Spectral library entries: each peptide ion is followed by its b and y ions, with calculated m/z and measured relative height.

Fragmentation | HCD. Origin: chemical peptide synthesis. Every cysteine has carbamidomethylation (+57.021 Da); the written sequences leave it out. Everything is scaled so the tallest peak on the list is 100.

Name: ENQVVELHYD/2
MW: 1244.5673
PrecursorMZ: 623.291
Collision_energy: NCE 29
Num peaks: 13
244.093 13 b2
297.108 6 y2
372.151 28 b3
388.185 2 y6^2+
434.167 49 y3
471.220 13 b4
501.748 2 y8^2+
547.251 25 y4
570.288 2 b5
676.294 58 y5
775.362 100 y6
874.430 41 y7
1002.489 11 y8

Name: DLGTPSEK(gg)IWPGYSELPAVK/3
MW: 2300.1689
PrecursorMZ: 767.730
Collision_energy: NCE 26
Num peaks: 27
147.113 5 y1
229.118 21 b2
246.181 2 y2
286.140 17 b3
387.187 30 b4
414.271 20 y4
527.355 6 y5
528.272 2 b9^2+
530.787 94 y10^2+
621.312 5 b10^2+
623.827 22 y11^2+
656.398 3 y6
700.315 3 b7
743.430 18 y7
801.438 2 y13^2+
906.493 11 y8
909.475 2 y15^2+
942.453 6 b8
958.002 76 y16^2+
963.515 21 y9
1008.525 7 y17^2+
1037.036 13 y18^2+
1055.537 26 b9
1060.567 100 y10
1241.616 15 b10
1246.647 15 y11
1359.731 3 y12

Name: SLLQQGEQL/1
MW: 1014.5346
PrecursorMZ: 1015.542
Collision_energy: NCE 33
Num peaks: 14
132.102 2 y1
201.123 100 b2
260.160 23 y2
314.207 61 b3
389.203 2 y3
442.266 41 b4
446.225 4 y4
570.325 21 b5
574.283 27 y5
627.346 14 b6
702.342 8 y6
756.389 11 b7
815.426 3 y7
884.447 3 b8

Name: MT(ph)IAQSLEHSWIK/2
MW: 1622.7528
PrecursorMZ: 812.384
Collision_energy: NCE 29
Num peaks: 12
147.113 37 y1
260.197 23 y2
446.276 14 y3
533.308 24 y4
564.296 12 y9^2+
599.814 21 y10^2+
670.367 29 y5
799.410 35 y6
912.494 31 y7
999.526 100 y8
1127.584 47 y9
1198.621 78 y10

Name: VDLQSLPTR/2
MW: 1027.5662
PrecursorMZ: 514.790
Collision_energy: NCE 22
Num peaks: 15
175.119 3 y1
215.103 25 b2
276.167 2 y2
328.187 22 b3
351.201 8 y6^2+
373.219 66 y3
407.743 59 y7^2+
456.245 24 b4
486.303 22 y4
543.277 8 b5
573.336 100 y5
656.361 13 b6
701.394 53 y6
814.478 27 y7
929.505 17 y8

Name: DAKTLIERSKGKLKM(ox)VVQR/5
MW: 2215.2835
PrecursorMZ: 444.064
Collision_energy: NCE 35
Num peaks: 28
175.119 49 y1
187.071 12 b2
201.627 3 y3^2+
303.178 100 y2
315.166 7 b3
324.679 2 y5^2+
358.887 2 y9^3+
388.726 9 y6^2+
402.246 71 y3
416.214 16 b4
443.261 11 b12^3+
445.268 7 y7^2+
480.956 2 b13^3+
482.629 5 y12^3+
501.314 33 y4
509.316 3 y8^2+
523.654 12 b14^3+
525.643 38 y13^3+
529.298 18 b5
537.826 6 y9^2+
563.338 52 y14^3+
572.666 6 b15^3+
600.341 3 b11^2+
601.033 19 y15^3+
605.689 6 b16^3+
634.715 18 y16^3+
648.350 11 y5
776.445 4 y6

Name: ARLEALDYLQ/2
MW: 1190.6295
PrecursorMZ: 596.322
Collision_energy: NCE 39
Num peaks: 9
147.076 34 y1
260.160 7 y2
385.214 2 b7^2+
470.272 4 b4
541.309 6 b5
654.393 4 b6
769.420 100 b7
932.484 22 b8
1045.568 5 b9

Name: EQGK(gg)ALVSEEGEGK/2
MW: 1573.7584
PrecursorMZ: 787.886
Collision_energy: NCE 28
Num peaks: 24
147.113 3 y1
204.134 15 y2
258.108 11 b2
333.177 3 y3
390.198 19 y4
519.241 15 y5
557.268 7 b4
628.305 5 b5
630.825 8 y11^2+
648.284 11 y6
659.336 24 y12^2+
723.365 17 y13^2+
735.316 100 y7
741.389 9 b6
834.384 59 y8
840.457 13 b7
927.489 2 b8
947.468 51 y9
1018.505 82 y10
1056.532 1 b9
1185.575 2 b10
1260.643 6 y11
1317.664 26 y12
1371.639 2 b12

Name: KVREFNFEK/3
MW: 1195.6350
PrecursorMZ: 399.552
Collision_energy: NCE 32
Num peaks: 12
147.113 93 y1
276.155 24 y2
387.716 15 b6^2+
423.224 24 y3
461.251 9 b7^2+
485.243 13 y7^2+
525.772 15 b8^2+
534.777 100 y8^2+
537.267 10 y4
660.383 15 b5
774.426 37 b6
813.378 7 y6

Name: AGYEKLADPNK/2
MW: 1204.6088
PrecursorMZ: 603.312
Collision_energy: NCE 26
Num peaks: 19
147.113 6 y1
261.156 4 y2
292.129 5 b3
358.208 100 y3
421.172 7 b4
457.751 2 y8^2+
473.235 7 y4
539.282 8 y9^2+
544.273 8 y5
549.267 4 b5
567.793 6 y10^2+
657.357 13 y6
662.351 12 b6
733.388 10 b7
785.452 9 y7
848.415 86 b8
914.494 5 y8
1059.510 4 b10
1077.557 2 y9

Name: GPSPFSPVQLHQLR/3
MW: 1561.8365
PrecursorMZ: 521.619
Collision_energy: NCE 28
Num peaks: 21
155.081 31 b2
175.119 6 y1
242.114 38 b3
277.164 5 y4^2+
288.203 6 y2
397.735 2 y6^2+
416.262 14 y3
447.269 3 y7^2+
486.235 2 b5
495.796 52 y8^2+
539.312 81 y9^2+
553.320 17 y4
612.846 35 y10^2+
661.372 100 y11^2+
666.405 14 y5
704.888 48 y12^2+
794.463 15 y6
893.532 5 y7
990.584 30 y8
1077.616 15 y9
1224.685 4 y10

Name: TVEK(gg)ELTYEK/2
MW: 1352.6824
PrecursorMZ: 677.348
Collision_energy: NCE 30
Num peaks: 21
147.113 27 y1
201.123 63 b2
276.155 20 y2
330.166 10 b3
439.219 30 y3
512.769 11 y7^2+
539.774 32 b8^2+
540.266 53 y4
572.304 8 b4
577.290 34 y8^2+
626.825 15 y9^2+
653.350 31 y5
701.346 6 b5
782.393 53 y6
814.430 8 b6
915.478 4 b7
1024.531 42 y7
1078.542 3 b8
1153.573 100 y8
1207.584 3 b9
1252.642 3 y9

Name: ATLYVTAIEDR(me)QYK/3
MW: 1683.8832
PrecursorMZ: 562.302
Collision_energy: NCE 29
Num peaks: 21
147.113 7 y1
173.092 19 b2
286.176 3 b3
304.679 1 y4^2+
310.176 3 y2
449.239 3 b4
483.256 6 y7^2+
518.775 12 y8^2+
548.308 4 b5
569.299 57 y9^2+
608.352 9 y4
618.833 72 y10^2+
700.364 100 y11^2+
723.378 5 y5
756.906 61 y12^2+
807.430 5 y13^2+
852.421 14 y6
965.505 12 y7
1036.542 10 y8
1137.590 14 y9
1236.658 3 y10